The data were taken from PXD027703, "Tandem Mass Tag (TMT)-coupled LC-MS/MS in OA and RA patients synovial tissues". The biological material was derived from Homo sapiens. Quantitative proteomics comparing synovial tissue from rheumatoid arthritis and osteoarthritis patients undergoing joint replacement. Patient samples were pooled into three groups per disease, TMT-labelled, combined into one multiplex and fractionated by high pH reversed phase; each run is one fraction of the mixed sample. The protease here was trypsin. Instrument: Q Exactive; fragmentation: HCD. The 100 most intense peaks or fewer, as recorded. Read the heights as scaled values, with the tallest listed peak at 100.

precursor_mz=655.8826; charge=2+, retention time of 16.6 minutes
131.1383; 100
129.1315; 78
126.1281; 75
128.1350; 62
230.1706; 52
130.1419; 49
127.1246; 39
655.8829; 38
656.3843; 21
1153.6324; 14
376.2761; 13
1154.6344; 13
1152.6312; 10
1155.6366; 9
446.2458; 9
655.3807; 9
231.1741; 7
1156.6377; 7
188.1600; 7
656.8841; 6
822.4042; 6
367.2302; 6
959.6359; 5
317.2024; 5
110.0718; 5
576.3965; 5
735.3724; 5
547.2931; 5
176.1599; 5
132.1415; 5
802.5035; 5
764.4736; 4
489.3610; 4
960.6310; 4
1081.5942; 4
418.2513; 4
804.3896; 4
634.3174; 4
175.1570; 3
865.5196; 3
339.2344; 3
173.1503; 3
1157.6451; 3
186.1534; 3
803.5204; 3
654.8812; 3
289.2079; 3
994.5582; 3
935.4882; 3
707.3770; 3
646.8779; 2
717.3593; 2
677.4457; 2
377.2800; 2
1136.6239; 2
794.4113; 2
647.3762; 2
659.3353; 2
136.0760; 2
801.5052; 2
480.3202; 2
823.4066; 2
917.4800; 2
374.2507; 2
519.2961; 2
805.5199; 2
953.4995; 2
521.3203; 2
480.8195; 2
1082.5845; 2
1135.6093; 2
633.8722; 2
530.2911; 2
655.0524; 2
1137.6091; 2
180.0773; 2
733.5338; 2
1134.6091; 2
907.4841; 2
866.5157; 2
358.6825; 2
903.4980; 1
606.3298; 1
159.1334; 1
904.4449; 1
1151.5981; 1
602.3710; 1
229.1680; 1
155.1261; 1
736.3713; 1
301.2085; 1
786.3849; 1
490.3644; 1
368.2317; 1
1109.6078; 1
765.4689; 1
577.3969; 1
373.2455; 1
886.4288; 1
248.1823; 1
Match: [TMT6plex]-SETSTSLK[TMT6plex]
Confidence: 99%
Next best: none in contention
Modified residues: a TMT 6/10/11-plex tag on the N-terminus and a TMT 6/10/11-plex tag on K8
Chemical formula: C50[13C]8H101N11[15N]2O20
Theoretical neutral mass: 1309.7495 Da
From protein: Collagen alpha-1(XII) chain (COL12A1, Q99715)
Precursor neutral mass: 1309.751 Da
Order not fixed by the main ion series: none
Ions assigned: 376.28: y1, 489.36: y2, 576.40: y3, 677.45: y4, 764.47: y5, 865.52: y6, 994.56: y7, 317.20: b1, 446.25: b2, 547.29: b3, 735.37: b5, 822.40: b6, 935.49: b7, 717.36: b5-H2O, 804.39: b6-H2O, 917.48: b7-H2O, 289.21: a1, 418.25: a2, 519.30: a3, 707.38: a5, 794.41: a6, 646.88: parent-H2O^2, 655.88: parent^2, 230.17: intact tag, 126.13: tag reporter, 127.12: tag reporter, 128.14: tag reporter, 129.13: tag reporter, 130.14: tag reporter, 131.14: tag reporter, 132.14: tag reporter M+1, 231.17: intact tag M+1, 377.28: y1 M+1, 490.36: y2 M+1, 577.40: y3 M+1, 647.38: parent-H2O^2 M+1, 656.38: parent^2 M+1, 656.88: parent^2 M+2, 736.37: b5 M+1, 823.41: b6 M+1, 866.52: y6 M+1